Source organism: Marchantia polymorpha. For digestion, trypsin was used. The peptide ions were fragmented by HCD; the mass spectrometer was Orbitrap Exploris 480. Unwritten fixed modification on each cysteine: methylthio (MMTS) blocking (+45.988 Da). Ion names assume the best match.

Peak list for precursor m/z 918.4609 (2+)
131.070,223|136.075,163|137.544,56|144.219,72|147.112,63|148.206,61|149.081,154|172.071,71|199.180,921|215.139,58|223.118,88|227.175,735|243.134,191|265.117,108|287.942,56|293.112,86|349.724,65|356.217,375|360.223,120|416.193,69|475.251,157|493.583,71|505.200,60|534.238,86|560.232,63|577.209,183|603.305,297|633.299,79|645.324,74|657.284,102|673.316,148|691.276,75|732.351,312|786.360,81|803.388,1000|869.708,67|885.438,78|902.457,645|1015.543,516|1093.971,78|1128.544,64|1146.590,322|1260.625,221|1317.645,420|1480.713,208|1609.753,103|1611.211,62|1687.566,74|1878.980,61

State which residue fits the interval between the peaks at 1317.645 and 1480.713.
The gap comes to 163.068. The residue that fits is tyrosine (Y), residue mass 163.063.

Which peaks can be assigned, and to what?
136.075 is imm Y | 147.112 is y_1 | 172.071 is int GN | 199.180 is a_2 | 215.139 is int LE-CO | 227.175 is b_2 | 243.134 is int LE | 265.117 is int EY-CO | 293.112 is int EY | 356.217 is b_3 | 360.223 is y_3 | 416.193 is int GNML | 475.251 is y_4 | 603.305 is y_5 | 673.316 is b_6-NH3 | 732.351 is y_6 | 786.360 is y_7-NH3 | 803.388 is y_7 | 885.438 is y_8-NH3 | 902.457 is y_8 | 1015.543 is y_9 | 1146.590 is y_10 | 1260.625 is y_11 | 1317.645 is y_12 | 1480.713 is y_13 | 1609.753 is y_14

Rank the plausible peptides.
LLEYGNMLVAEQDNVK - very strong, 99%